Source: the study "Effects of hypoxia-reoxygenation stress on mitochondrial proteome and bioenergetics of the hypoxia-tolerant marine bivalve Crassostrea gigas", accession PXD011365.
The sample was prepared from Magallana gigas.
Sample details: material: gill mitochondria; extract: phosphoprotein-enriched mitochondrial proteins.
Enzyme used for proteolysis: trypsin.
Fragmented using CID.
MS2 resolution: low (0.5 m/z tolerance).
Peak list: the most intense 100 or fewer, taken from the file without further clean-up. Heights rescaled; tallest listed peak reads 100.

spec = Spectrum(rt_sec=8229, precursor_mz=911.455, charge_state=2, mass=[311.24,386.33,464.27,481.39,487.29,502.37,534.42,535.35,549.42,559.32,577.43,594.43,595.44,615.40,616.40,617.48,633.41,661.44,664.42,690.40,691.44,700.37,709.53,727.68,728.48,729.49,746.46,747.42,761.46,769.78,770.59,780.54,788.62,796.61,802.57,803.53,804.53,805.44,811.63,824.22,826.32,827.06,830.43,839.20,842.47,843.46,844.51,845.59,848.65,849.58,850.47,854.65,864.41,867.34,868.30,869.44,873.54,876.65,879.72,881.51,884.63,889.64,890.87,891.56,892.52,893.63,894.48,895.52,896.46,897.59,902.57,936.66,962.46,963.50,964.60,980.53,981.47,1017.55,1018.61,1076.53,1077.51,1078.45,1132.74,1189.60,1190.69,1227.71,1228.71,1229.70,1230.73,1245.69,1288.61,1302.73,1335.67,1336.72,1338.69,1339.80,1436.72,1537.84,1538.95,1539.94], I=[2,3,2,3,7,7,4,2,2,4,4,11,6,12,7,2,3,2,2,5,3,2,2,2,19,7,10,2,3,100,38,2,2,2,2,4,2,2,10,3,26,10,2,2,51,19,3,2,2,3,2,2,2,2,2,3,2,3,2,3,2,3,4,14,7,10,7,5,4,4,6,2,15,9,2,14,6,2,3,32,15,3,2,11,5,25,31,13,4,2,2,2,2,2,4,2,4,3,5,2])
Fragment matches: 386.33 y3, 487.29 y4, 842.47 y7, 1076.53 y9, 1189.60 y10, 811.63 y14^2, 633.41 b6, 746.46 b7, 980.53 b9, 1335.67 b12, 1436.72 b13, 502.37 b5-H2O, 615.40 b6-H2O, 728.48 b7-H2O, 891.56 b8-H2O, 962.46 b9-H2O, 881.51 a8, 902.57 parent-H2O^2, 729.49 b7-H2O+i, 747.42 b7+i, 843.46 y7+i, 892.52 b8-H2O+i, 963.50 b9-H2O+i, 981.47 b9+i, 1190.69 y10+i, 1336.72 b12+i
Peptide matches: {"SIFGDLLYAPEETPNR": 0.99}
Mods: none
Monoisotopic mass: 1820.8945 Da
Matched intensity: 38%
Backbone bonds with an ion: 6 of 15
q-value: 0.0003
Observed mass: 1820.895 Da